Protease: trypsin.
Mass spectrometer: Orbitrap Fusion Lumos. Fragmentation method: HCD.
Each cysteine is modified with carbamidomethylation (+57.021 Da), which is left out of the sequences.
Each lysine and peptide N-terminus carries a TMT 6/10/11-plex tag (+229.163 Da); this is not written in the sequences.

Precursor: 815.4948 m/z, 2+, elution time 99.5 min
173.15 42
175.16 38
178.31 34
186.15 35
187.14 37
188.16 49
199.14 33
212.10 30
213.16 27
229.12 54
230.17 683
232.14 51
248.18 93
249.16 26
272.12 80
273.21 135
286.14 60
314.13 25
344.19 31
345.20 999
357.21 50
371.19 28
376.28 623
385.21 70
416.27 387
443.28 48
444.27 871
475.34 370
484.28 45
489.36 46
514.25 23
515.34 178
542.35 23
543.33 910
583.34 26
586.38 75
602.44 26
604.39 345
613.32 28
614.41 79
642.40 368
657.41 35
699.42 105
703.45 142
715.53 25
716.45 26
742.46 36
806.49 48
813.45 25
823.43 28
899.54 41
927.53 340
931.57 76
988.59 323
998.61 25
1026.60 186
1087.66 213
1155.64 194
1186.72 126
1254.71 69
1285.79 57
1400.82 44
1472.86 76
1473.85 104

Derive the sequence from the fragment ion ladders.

In neutral form, the 2+ precursor at m/z 815.4948 has a mass of 1628.975 Da.

y fragments, read from the C-terminus, starting with one water and one proton (19.018):
y1 376.28: +357.26 = K(+229.16)
y2 475.34: +99.06 = V
y3 604.39: +129.05 = E
y4 703.45: +99.06 = V
y6 931.57: +228.12 = a gap that could be D + L/I, or E + V
y7 988.59: +57.02 = G
y8 1087.66: +99.07 = V
y9 1186.72: +99.06 = V
y10 1285.79: +99.07 = V
Delta (MH+ - last y): 344.19 = D with the terminal +229.16

b series, read from the N-terminus, beginning at a proton (1.007):
b1 345.20: +344.19 = D with the terminal +229.16
b2 444.27: +99.07 = V
b3 543.33: +99.06 = V
b4 642.40: +99.07 = V
b5 699.42: +57.02 = G
b7 927.53: +228.11 = a gap that could be D + L/I, or E + V, or M + P
b8 1026.60: +99.07 = V
b9 1155.64: +129.04 = E
b10 1254.71: +99.07 = V
End of the b ladder to MH+ - H2O: 357.26 = K(+229.16)

Partial sequence: DVVVG<228.11>VEVK.

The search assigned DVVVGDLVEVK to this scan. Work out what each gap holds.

- DL: calculated 228.111, observed 228.11
The whole peptide comes to 1628.975 Da, against 1628.975 measured.

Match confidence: firm
Matched peaks: {"199.14": "internal-VV", "213.16": "internal-LV", "229.12": "internal-DL", "230.17": "cleaved tag", "272.12": "internal-VGD", "286.14": "internal-GDL", "345.20": "b1", "371.19": "internal-VVGD", "376.28": "y1", "385.21": "internal-VGDL", "416.27": "a2", "444.27": "b2", "475.34": "y2", "515.34": "a3", "543.33": "b3", "586.38": "y3-H2O", "604.39": "y3", "614.41": "a4", "642.40": "b4", "699.42": "b5", "703.45": "y4", "806.49": "prec-H2O++", "899.54": "a7", "927.53": "b7", "931.57": "y6", "988.59": "y7", "998.61": "a8", "1026.60": "b8", "1087.66": "y8", "1155.64": "b9", "1186.72": "y9", "1254.71": "b10", "1285.79": "y10"}